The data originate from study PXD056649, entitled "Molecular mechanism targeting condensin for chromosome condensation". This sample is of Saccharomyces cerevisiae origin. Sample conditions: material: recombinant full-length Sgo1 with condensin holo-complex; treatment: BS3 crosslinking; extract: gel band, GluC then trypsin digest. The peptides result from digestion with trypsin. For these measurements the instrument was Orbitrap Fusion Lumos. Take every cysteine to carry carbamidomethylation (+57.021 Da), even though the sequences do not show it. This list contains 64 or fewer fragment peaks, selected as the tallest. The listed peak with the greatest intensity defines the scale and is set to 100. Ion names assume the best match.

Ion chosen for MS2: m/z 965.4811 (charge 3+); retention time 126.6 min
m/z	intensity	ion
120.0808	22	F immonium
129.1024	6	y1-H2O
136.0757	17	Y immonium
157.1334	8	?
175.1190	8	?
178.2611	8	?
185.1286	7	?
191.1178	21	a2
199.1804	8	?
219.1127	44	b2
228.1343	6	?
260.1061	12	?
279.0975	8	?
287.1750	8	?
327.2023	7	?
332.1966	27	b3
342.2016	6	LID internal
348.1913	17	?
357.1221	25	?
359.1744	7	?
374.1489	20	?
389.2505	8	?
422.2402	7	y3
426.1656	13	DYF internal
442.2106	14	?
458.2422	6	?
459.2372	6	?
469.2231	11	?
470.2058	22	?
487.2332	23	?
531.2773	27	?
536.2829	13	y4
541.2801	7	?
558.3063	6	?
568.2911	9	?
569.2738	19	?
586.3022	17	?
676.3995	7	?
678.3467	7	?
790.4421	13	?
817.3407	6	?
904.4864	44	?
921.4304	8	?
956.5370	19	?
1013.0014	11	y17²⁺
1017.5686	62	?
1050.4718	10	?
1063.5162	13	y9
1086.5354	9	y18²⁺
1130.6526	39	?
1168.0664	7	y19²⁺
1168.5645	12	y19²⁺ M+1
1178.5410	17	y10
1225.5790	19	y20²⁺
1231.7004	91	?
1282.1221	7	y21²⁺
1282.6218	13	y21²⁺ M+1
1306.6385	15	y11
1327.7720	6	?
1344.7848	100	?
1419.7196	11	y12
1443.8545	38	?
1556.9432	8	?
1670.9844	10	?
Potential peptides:
1) FALIDYFYDLDVLKDGENNINFQK, probability 99%
Mods: none; Molecular formula: C135H196N30O41; Intensity explained: 28%; Bonds covered: 12 of 23; Source protein: Condensin complex subunit 2 (BRN1, P38170); Protein positions: 51-74; Organism: Saccharomyces cerevisiae; Peptide ends: one end was not made by the enzyme; Order not fixed by the main ion series: F1-A2, Y8-V12, G16-I20, F22-K24